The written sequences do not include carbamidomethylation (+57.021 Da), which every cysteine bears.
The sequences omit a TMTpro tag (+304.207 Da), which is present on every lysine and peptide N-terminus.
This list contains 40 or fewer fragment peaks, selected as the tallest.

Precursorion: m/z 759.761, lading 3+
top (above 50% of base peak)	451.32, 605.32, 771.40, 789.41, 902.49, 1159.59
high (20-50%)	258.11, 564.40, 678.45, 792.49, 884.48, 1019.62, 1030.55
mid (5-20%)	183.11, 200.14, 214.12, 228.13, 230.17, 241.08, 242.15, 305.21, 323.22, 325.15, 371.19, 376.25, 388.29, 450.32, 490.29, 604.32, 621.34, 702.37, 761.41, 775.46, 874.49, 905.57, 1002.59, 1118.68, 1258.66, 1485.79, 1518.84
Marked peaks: y1+ +K = 451.32, y2+ +I = 564.40, y3+ +N = 678.45, y4+ +N = 792.49, y5+ +L = 905.57, y6+ +N = 1019.62, y7+ +V = 1118.68, b1+ +A = 376.25, b2+ +N = 490.29, b3+ +D = 605.32, b4+ +P = 702.37, b5+ +S = 789.41, b6+ +L = 902.49, b7+ +Q = 1030.55, b8+ +E = 1159.59, b9+ +V = 1258.66, b11+ +NL = 1485.79, y4-NH3+ = 775.46, y6-NH3+ = 1002.59, b5-H2O+ = 771.40, b6-H2O+ = 884.48, a5+ = 761.41, a6+ = 874.49, internal-NL-CO = 200.14, internal-VN = 214.12, internal-NL = 228.13, internal-LQ = 242.15, internal-QE = 258.11, internal-LQE = 371.19, cleaved tag = 305.21
Best hit: ANDPSLQEVNLNNIK (99%)
Modifications: only the fixed ones; Calculated monoisotopic mass: 2276.2622 Da; Bonds covered: 14 of 14; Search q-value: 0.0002; Protein: Tropomodulin-2 (Tmod2, P70566); Protein positions: 194-208; Taxon: Rattus norvegicus; Neutral mass: 2276.261 Da; Stretches of unproven order: none

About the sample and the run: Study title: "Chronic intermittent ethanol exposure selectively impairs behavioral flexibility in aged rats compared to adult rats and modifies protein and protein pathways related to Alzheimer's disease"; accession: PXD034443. The specimen is from Rattus norvegicus. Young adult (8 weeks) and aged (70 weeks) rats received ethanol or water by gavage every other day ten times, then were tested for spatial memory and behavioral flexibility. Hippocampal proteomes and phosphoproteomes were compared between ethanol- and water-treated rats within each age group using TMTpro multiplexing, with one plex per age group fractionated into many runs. Recorded for this sample: material: hippocampus; time: aged (70 weeks old at start); tmt mix: ethanol gavage and water gavage rats; fraction: 24. The digest was prepared with trypsin. Analysis was carried out on Q Exactive HF.